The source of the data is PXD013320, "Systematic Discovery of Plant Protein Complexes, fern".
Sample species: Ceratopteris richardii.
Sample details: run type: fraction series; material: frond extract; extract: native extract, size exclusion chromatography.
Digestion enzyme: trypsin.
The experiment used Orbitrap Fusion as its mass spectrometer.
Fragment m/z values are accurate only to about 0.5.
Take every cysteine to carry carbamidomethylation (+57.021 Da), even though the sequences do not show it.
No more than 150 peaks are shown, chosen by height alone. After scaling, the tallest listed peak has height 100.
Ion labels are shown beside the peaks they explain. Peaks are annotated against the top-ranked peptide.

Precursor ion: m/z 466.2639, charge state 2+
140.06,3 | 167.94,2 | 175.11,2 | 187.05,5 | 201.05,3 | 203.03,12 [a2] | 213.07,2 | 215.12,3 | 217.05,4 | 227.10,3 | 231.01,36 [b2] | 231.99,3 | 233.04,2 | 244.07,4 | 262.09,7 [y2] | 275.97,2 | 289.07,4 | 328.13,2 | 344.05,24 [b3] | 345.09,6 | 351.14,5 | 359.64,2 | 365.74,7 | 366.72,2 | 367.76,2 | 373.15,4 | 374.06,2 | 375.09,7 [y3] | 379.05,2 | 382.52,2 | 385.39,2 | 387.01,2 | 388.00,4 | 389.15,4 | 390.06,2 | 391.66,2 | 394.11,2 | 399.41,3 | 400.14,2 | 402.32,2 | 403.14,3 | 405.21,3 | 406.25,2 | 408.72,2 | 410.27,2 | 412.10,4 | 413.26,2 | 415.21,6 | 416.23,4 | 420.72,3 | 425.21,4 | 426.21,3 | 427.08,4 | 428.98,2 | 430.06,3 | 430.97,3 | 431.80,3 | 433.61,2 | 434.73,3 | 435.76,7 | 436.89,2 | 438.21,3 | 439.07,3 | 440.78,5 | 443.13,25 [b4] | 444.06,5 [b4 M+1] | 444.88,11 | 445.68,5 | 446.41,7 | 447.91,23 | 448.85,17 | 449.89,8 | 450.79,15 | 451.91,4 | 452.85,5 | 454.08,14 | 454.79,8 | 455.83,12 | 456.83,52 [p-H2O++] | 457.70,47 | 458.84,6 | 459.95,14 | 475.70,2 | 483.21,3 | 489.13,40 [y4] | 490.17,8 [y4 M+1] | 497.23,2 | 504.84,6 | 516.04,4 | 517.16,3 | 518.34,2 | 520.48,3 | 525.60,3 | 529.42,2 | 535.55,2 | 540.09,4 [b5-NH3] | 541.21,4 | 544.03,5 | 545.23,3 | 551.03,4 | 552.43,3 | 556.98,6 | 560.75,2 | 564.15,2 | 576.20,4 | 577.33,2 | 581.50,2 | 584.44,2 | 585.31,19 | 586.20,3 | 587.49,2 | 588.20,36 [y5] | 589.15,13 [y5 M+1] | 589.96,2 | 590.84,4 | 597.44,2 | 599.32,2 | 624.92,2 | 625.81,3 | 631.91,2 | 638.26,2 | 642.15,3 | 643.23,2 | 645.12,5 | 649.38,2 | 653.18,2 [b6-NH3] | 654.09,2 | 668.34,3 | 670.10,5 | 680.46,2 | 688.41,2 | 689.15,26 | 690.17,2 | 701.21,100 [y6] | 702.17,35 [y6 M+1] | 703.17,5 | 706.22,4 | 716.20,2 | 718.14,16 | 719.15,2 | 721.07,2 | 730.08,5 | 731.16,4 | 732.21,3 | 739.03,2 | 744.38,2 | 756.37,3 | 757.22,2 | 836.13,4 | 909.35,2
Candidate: TELVNLSR
Reliability: almost certain, 99%
Alternative assignments: none found
Calculated monoisotopic mass: 930.5134 Da; Precursor mass error: -0.2 ppm; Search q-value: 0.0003; Protein: Translation elongation factor EF1B beta/delta subunit guanine nucleotide exchange domain-containing protein (KP509_32G024000, A0A8T2QT91); Protein positions: 50-57; Protein's organism: Ceratopteris richardii; Observed mass: 930.513 Da